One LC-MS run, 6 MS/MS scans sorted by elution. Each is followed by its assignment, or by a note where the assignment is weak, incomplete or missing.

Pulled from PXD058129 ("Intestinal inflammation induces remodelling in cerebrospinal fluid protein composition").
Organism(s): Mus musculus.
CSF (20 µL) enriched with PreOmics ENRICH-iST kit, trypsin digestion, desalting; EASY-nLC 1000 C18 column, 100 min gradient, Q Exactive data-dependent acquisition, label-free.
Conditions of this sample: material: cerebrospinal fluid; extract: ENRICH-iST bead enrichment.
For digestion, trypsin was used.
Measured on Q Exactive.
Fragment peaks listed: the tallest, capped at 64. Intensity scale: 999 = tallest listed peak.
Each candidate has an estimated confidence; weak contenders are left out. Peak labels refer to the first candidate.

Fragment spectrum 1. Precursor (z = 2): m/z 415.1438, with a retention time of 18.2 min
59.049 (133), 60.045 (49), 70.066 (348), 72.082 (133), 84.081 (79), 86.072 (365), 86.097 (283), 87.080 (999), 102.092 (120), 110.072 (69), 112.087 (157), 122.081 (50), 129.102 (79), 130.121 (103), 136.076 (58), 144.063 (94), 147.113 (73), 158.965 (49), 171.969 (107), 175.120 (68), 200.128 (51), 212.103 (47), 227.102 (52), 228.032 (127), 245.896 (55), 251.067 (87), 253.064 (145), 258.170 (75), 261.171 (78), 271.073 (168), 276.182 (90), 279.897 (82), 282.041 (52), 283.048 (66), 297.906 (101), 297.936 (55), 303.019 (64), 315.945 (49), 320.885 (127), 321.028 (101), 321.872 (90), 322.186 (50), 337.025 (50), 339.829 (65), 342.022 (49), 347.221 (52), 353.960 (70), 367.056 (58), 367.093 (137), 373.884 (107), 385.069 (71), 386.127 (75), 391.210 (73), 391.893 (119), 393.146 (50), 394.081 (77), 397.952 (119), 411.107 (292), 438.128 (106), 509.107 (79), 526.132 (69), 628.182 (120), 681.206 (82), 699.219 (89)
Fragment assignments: no ion series assigned
Leading candidate: unassigned

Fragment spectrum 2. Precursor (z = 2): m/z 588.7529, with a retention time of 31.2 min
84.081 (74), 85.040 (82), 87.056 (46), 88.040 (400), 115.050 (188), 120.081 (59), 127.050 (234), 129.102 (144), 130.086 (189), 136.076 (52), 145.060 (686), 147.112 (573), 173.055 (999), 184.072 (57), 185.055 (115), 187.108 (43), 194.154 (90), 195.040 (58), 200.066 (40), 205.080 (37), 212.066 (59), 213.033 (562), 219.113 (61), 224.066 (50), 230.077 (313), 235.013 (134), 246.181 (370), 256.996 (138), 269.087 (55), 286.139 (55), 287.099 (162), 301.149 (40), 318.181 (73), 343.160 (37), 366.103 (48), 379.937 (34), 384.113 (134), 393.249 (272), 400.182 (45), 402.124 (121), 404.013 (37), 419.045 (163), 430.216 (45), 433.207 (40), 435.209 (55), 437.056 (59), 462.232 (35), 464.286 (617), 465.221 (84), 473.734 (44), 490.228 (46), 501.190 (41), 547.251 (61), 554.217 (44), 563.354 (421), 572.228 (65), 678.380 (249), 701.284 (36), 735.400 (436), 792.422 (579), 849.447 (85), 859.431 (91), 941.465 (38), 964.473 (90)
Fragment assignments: no ion series assigned
Leading candidate: not identified

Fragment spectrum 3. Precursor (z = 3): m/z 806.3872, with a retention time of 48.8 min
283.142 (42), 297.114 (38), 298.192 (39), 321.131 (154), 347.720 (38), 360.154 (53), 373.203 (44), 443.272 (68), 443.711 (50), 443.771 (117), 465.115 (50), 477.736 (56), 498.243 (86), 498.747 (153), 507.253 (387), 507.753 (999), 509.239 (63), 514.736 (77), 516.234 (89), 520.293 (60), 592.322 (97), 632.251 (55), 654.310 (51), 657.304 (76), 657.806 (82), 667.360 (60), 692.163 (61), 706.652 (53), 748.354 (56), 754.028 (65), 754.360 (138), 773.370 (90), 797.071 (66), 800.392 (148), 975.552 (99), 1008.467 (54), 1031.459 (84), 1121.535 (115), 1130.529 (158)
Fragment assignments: no ion series assigned
Leading candidate: unassigned

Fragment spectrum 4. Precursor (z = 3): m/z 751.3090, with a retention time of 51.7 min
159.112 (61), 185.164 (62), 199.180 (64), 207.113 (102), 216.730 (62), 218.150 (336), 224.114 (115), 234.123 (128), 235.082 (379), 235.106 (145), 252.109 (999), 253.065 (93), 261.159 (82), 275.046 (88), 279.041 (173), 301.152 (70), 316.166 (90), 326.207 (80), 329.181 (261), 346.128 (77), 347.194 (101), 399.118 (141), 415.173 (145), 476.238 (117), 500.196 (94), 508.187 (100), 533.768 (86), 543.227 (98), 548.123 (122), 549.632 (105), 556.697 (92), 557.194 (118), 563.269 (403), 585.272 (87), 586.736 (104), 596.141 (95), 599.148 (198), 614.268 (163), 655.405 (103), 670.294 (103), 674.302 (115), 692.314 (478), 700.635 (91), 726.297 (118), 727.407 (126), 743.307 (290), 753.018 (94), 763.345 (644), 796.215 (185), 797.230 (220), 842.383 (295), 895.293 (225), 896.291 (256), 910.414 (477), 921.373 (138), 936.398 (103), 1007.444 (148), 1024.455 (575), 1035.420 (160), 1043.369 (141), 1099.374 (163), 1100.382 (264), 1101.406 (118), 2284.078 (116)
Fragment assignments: no ion series assigned
Leading candidate: unassigned

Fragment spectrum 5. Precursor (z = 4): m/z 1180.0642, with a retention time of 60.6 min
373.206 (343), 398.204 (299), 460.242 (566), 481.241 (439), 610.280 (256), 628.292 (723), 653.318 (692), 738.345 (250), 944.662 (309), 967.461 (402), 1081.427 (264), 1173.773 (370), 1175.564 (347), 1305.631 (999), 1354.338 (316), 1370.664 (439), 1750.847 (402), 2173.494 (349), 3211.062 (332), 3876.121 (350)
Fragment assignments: no ion series assigned
Leading candidate: no confident match

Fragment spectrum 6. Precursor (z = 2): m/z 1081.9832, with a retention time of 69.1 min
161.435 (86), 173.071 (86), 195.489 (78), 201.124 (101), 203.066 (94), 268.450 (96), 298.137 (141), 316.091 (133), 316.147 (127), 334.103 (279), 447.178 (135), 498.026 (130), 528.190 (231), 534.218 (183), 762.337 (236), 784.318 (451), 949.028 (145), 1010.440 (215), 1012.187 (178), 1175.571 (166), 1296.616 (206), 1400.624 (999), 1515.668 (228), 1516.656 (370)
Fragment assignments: no ion series assigned
Leading candidate: no reliable match